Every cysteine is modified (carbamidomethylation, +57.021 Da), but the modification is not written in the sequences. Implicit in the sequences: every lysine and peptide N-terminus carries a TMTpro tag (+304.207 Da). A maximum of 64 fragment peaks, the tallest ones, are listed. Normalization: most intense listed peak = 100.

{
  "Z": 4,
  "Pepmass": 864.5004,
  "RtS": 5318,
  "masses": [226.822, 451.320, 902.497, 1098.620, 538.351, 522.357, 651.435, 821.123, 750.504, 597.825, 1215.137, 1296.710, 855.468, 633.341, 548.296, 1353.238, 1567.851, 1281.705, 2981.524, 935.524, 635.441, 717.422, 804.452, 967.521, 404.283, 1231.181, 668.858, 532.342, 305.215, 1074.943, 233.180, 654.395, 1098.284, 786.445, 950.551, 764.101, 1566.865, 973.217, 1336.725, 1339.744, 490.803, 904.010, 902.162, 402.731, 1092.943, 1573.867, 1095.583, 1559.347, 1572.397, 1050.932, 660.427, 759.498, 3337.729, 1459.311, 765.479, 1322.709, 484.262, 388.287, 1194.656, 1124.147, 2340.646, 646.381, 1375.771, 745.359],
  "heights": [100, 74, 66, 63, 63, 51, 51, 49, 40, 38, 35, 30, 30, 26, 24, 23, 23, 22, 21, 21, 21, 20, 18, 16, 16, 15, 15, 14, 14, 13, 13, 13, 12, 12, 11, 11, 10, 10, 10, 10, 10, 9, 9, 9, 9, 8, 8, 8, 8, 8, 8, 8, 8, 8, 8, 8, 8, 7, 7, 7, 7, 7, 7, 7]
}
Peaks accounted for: 451.320 [y1], 538.351 [y2], 651.435 [y3], 750.504 [y4], 904.010 [y13(2+)], 1124.147 [y17(2+)], 548.296 [b3], 490.803 [b4(2+)], 654.395 [b7(2+)], 764.101 [b15(3+)], 1231.181 [b17(2+)], 821.123 [b17(3+)], 1296.710 [b18(2+)], 1353.238 [b19(2+)], 902.497 [b19(3+)], 935.524 [b20(3+)], 1459.311 [b21(2+)], 973.217 [b21(3+)], 305.215 [cleaved tag]
Putative IDs:
1. AGDKVEVLIDRIENENGMIVLSK (0.99)
Mods: only the fixed ones | Molecular formula: C133[13C]21H263N33[15N]6O46S | Mass error: +1.1 ppm | Matched intensity: 41% | Bond coverage: 12 of 22 | Order not fixed by the main ion series: A1-D3, V5-E6, L8-D10, R11-E15, N16-G17

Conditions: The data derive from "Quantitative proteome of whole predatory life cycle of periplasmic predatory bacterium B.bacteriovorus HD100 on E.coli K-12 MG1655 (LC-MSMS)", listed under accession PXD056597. In terms of species, the sample is from Bdellovibrio bacteriovorus HD100. Proteins were subjected to digestion with trypsin. Recorded on Orbitrap Fusion Lumos.